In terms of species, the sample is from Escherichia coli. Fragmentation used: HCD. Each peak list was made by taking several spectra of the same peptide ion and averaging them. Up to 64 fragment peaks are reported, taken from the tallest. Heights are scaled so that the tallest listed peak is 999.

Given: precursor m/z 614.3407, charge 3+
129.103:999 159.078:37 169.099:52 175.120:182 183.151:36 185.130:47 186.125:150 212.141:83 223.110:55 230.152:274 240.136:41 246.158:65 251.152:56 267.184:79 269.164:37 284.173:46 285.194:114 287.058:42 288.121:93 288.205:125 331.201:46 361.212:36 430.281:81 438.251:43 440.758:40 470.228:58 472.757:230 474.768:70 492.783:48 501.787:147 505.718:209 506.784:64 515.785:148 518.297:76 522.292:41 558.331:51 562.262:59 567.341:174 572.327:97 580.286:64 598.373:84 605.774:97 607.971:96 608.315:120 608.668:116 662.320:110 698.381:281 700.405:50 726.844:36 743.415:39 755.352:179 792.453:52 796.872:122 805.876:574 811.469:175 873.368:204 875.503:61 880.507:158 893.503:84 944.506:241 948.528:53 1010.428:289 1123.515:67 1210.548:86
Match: IRLNHSATHLMHAALR, probability 99%
Share of listed intensity explained: 24% | Bond coverage: 9 of 15 | From protein: Alanine--tRNA ligase (alaS, P00957) | Protein positions: 560-575 | Residues whose order the peaks leave open: I1-S6
Interpreted peaks:
| m/z | ion |
|---|---|
| 698.381 | y6 |
| 175.120 | y1 |
| 811.469 | y7 |
| 567.341 | y5 |
| 515.785 | b9++ |
| 288.205 | y2 |
| 608.668 | prec-NH3+++ |
| 572.327 | b10++ |
| 893.503 | b8 |
| 430.281 | y4 |
| 474.768 | y8++ |
| 506.784 | b9-H2O++ |
| 948.528 | y8 |
| 792.453 | b7 |
| 284.173 | y5++ |
| 438.251 | b8-H2O++ |
| 361.212 | b6++ |